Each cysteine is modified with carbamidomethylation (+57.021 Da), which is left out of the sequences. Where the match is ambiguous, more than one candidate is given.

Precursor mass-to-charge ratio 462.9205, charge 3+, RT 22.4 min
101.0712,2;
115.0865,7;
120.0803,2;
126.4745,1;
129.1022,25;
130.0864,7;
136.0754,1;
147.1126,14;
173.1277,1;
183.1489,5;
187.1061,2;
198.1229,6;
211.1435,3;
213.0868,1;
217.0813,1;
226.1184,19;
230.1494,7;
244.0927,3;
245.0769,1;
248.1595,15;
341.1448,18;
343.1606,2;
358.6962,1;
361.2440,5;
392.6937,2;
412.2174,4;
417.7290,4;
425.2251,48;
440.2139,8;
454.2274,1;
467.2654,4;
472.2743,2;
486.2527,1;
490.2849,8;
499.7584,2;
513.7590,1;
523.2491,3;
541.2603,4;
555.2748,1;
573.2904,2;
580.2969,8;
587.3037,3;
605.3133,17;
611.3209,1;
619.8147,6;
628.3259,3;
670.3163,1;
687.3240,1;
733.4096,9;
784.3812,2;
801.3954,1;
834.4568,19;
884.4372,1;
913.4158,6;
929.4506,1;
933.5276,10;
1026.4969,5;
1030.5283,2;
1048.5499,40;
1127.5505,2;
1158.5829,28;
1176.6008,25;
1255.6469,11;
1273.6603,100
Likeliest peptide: LPQDVTKDEITK
Posterior probability: 0.99
PTMs: none | Formula: C60H103N15O22 | Calculated monoisotopic mass: 1385.7402 Da | Protein match: PH domain-containing protein (SMACR_01261, A0A8S8ZXG5) | Residues: 327-338
Fragment ions: y11 (1273.6603) | y11^3 (425.2251) | y9 (1048.5499) | y10-H2O (1158.5829) | y10 (1176.6008) | y1-H2O (129.1022) | internal-PQ (226.1184) | y7 (834.4568) | internal-PQD (341.1448) | y5 (605.3133) | y2 (248.1595) | y1 (147.1126) | y11-H2O (1255.6469) | y8 (933.5276) | y6 (733.4096) | y10-NH3^2 (580.2969) | internal-PQDV (440.2139) | y4 (490.2849) | y1-NH3 (130.0864) | y2-H2O (230.1494) | internal-PQ-CO (198.1229) | b9 (1026.4969) | y3 (361.2440) | a2 (183.1489) | y8^2 (467.2654) | y7^2 (417.7290) | internal-PQDVT (541.2603) | y5-H2O (587.3037) | y11-H2O^2 (628.3259) | b2 (211.1435) | internal-QD (244.0927) | immonium Q (101.0712) | y9-H2O (1030.5283) | y4-H2O (472.2743) | internal-QDV (343.1606) | internal-KDEI (486.2527) | y6-NH3^2 (358.6962) | internal-DE (245.0769) | b4 (454.2274) | b9^2 (513.7590) | internal-DE-CO (217.0813)

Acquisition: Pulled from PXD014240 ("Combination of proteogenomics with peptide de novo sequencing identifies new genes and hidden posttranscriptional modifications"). This one is from Sordaria macrospora. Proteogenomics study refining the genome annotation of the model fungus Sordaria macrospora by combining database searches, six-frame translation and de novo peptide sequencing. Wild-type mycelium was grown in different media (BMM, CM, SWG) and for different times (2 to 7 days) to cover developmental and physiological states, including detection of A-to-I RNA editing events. Experimental condition: strain: R19027 (wild type); genotype: wild type; genome: PRJNA391581; material: mycelium; time: 7 days; medium: BMM liquid medium; method: trypsin digestion, pH 8. The digest was prepared with trypsin.